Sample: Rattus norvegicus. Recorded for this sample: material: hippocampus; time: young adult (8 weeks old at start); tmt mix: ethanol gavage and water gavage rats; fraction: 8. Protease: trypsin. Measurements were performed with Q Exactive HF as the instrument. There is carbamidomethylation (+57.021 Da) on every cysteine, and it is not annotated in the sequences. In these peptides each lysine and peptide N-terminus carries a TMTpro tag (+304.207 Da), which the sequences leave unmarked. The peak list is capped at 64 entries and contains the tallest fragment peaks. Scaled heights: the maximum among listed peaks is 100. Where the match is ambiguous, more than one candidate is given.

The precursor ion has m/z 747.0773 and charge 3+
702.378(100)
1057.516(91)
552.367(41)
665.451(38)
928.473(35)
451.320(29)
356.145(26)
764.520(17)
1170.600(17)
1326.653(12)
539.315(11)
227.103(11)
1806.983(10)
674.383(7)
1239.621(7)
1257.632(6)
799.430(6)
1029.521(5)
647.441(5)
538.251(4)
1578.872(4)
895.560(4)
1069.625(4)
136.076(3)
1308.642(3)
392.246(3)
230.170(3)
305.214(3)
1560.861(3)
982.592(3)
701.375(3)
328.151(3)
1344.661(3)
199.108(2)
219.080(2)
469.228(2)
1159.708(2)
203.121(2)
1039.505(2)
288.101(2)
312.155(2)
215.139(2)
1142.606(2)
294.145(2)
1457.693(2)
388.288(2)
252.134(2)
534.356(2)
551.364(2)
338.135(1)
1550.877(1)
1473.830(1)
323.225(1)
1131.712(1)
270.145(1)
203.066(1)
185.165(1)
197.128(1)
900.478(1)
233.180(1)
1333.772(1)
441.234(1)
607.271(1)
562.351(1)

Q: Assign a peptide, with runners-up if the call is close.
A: SFYPEEISSMVLTK
Reliability: near certain, 99%

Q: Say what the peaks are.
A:
ion	m/z
y1	451.320
y2	552.367
y3	665.451
y4	764.520
y5	895.560
y6	982.592
y7	1069.625
b1	392.246
b2	539.315
b3	702.378
b4	799.430
b5	928.473
b6	1057.516
b7	1170.600
b8	1257.632
b9	1344.661
y2-H2O	534.356
y3-H2O	647.441
b6-H2O	1039.505
b8-H2O	1239.621
b9-H2O	1326.653
b10-H2O	1457.693
a3	674.383
a5	900.478
a6	1029.521
a7	1142.606
int LT-H2O	197.128
int PE-CO	199.108
int LT	215.139
int SM	219.080
int PE	227.103
int PEE-H2O	338.135
int PEE	356.145
int PEEI	469.228
imm(Y)	136.076
whole tag	305.214